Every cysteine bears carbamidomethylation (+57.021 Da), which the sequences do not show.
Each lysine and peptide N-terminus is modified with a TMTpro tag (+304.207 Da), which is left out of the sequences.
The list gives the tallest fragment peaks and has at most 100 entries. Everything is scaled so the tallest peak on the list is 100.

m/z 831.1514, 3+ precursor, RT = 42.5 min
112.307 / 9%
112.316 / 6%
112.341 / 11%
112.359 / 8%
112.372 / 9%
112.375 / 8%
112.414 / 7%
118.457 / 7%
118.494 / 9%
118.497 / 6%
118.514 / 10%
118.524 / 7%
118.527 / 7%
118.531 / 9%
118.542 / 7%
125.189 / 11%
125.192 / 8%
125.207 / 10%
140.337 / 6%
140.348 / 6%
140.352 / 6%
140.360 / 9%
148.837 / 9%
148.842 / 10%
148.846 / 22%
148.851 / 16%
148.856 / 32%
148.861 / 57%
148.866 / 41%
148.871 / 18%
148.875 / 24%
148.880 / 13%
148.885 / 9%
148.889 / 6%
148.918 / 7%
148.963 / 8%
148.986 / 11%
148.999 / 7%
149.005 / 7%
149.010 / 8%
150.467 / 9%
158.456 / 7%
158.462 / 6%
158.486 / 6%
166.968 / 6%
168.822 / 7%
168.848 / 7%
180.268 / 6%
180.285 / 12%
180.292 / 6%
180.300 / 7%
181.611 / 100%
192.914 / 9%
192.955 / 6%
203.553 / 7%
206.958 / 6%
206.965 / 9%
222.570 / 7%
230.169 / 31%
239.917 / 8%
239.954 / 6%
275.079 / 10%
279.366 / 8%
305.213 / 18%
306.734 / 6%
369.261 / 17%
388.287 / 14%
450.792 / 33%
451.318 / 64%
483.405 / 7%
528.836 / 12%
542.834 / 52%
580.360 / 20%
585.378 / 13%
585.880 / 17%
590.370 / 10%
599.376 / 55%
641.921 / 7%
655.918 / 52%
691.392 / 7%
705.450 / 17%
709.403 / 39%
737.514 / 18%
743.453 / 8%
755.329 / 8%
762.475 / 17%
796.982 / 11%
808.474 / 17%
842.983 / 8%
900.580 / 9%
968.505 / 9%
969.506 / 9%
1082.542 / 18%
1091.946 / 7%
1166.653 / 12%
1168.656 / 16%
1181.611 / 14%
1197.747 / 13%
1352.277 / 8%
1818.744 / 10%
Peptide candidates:
1) KYPSIIVNCVEEK (0.99)
Modifications: only the fixed ones | Molecular formula: C94[13C]21H190N20[15N]6O31S | Precursor error: -0.6 ppm | Matched intensity: 35%
Ion assignments:
cleaved tag: 305.213
b1++: 369.261
b2++: 450.792
y1: 451.318
b4++: 542.834
y2: 580.360
b5-H2O++: 590.370
b5++: 599.376
b6++: 655.918
y3-H2O: 691.392
b7++: 705.450
y3: 709.403
b1: 737.514
b8++: 762.475
y4: 808.474
b2: 900.580
y5: 968.505
y5 isotope: 969.506
y6: 1082.542
y7: 1181.611
b5: 1197.747

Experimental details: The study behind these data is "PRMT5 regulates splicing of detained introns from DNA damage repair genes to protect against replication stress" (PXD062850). The sample was prepared from Homo sapiens. Sample details: material: Merkel cell carcinoma cells. Digestion was done with trypsin. Data were collected with HCD fragmentation on Orbitrap Eclipse.